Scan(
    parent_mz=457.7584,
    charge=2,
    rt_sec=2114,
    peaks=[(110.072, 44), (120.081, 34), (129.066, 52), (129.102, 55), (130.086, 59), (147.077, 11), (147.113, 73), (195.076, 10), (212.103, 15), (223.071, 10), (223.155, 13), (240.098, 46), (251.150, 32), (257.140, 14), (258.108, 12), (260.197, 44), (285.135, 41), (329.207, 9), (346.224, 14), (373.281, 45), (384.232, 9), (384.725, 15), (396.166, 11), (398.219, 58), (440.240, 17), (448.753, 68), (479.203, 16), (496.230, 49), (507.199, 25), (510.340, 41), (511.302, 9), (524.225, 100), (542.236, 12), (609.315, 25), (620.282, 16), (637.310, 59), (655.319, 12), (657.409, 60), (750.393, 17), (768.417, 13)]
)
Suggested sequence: EQFHLLK (0.99)
Modified residues: none
Molecular formula: C43H67N11O11
Monoisotopic mass: 913.5022 Da
Mass error: +0.1 ppm
Labelled peaks: y1 (147.113) | y2 (260.197) | y3 (373.281) | y4 (510.340) | y5 (657.409) | y5²⁺ (329.207) | b2 (258.108) | b4 (542.236) | b5 (655.319) | y1-H2O (129.102) | y1-NH3 (130.086) | y6-NH3²⁺ (384.725) | b2-H2O (240.098) | b4-H2O (524.225) | b5-H2O (637.310) | b6-H2O (750.393) | precursor-H2O²⁺ (448.753) | internal HL-CO (223.155) | internal HL (251.150) | internal FH-CO (257.140) | internal FH (285.135) | internal FHL (398.219) | internal FHLL (511.302) | H immonium (110.072) | F immonium (120.081)

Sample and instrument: The material is from Homo sapiens. Proteolysis: trypsin. Method used for fragmentation: HCD.